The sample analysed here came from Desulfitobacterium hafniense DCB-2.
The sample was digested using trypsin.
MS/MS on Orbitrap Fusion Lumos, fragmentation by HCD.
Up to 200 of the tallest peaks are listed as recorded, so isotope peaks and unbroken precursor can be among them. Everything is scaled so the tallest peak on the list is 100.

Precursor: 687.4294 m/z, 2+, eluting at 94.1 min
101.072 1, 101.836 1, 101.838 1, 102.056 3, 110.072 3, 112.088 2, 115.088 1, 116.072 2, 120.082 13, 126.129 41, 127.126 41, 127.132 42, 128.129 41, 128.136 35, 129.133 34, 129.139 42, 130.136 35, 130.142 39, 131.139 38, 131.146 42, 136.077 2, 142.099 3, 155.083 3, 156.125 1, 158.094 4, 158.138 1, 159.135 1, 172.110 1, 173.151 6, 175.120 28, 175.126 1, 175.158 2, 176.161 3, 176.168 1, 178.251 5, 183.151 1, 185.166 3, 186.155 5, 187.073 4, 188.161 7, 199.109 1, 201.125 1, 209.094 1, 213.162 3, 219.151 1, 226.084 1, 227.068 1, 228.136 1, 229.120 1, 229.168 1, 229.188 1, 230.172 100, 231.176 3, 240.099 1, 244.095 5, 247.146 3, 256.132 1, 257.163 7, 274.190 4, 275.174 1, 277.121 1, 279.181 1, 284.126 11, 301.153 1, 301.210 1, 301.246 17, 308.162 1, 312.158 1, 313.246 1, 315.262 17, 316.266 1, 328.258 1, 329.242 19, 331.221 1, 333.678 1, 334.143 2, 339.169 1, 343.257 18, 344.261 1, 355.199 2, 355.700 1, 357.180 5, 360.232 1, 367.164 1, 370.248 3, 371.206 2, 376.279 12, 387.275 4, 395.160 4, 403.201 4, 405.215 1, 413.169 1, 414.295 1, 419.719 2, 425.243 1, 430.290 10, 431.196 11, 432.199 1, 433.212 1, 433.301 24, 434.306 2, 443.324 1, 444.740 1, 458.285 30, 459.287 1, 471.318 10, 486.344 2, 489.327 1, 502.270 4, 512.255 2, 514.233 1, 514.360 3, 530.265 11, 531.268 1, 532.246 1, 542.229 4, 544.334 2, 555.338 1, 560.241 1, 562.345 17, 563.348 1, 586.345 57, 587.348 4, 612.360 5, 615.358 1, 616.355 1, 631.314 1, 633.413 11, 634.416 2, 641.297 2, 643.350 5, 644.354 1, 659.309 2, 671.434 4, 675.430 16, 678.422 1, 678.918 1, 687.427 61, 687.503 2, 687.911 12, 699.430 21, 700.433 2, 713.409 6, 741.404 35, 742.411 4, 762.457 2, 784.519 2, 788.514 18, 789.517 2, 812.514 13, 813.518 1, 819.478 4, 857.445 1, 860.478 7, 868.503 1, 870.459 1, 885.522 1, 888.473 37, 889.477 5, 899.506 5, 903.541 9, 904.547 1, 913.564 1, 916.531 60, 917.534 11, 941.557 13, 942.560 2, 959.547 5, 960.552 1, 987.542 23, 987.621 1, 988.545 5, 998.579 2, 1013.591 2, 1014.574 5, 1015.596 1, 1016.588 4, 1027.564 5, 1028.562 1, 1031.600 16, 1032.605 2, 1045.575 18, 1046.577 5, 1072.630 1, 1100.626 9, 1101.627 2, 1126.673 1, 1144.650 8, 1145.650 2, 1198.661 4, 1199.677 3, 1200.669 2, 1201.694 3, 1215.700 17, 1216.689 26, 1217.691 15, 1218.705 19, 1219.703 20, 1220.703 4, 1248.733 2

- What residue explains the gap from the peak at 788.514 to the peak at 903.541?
  The match is aspartate (D): gap 115.027, residue mass 115.027.

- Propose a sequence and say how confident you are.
  (+229.16)-IQDIIEGK(+229.16)
Match confidence: confident
Competing matches: none found

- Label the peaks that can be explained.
  y1 (376.279), y2 (433.301), y3 (562.345), y4 (675.430), y5 (788.514), y6 (903.541), y7 (1031.600), b1 (343.257), b2 (471.318), b3 (586.345), b4 (699.430), b5 (812.514), b6 (941.557), b7 (998.579), y3-H2O (544.334), y7-H2O (1013.591), y7-NH3 (1014.574), a1 (315.262), a2 (443.324), a4 (671.434), a5 (784.519), a6 (913.564), parent-H2O++ (678.422), parent-NH3++ (678.918), parent++ (687.427), internal QDI (357.180), immonium Q (101.072), immonium E (102.056), whole tag (230.172), reporter (126.129), reporter (127.126), reporter (127.132), reporter (128.129), reporter (128.136), reporter (129.133), reporter (129.139), reporter (130.136), reporter (130.142), reporter (131.139), reporter (131.146), whole tag isotope (231.176), a1 isotope (316.266), b1 isotope (344.261), y2 isotope (434.306), y3 isotope (563.348), b3 isotope (587.348), b4 isotope (700.433), y5 isotope (789.517), b5 isotope (813.518), y6 isotope (904.547), b6 isotope (942.560), y7 isotope (1032.605)

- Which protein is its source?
  DNA-binding ferritin-like protein (Dps family) (Dhaf_1682, B8FPR4), residues 3 to 10.